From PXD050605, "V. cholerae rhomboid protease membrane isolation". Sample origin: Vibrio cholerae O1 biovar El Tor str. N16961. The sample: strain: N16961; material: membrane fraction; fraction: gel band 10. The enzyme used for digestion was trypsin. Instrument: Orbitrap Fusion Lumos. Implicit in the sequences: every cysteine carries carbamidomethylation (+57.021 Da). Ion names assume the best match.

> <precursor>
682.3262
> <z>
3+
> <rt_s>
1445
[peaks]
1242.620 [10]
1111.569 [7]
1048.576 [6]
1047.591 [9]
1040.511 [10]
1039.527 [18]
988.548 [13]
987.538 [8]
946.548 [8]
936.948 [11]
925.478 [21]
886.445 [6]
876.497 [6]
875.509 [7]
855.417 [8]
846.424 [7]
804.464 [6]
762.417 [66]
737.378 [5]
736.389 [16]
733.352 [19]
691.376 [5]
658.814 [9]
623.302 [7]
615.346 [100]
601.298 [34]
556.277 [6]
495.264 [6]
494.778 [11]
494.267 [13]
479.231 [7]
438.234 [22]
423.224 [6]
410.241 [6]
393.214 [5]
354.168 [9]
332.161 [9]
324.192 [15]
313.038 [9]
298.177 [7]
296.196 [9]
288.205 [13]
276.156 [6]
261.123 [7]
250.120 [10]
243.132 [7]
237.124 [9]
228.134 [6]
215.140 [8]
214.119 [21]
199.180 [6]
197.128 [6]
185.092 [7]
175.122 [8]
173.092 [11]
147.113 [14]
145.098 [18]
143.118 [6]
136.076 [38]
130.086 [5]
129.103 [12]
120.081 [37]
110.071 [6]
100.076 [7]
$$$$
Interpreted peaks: 147.113 (y1), 276.156 (y2), 423.224 (y3), 623.302 (y5), 736.389 (y6), 1111.569 (y9), 1242.620 (y10), 855.417 (y14 2+), 936.948 (y15 2+), 173.092 (b2), 129.103 (y1-H2O), 130.086 (y1-NH3), 145.098 (a2), 110.071 (imm. H), 120.081 (imm. F), 136.076 (imm. Y)
Candidate peptides: {"ATYTQTHMDFIIEAFEK": "99%"}
Error: -2.2 ppm; Explained intensity: 26%; Bond coverage: 9 of 16; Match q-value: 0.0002; Source protein: Tryptophanase (tnaA, Q9KN05); Species: Vibrio cholerae; Neutral mass: 2043.957 Da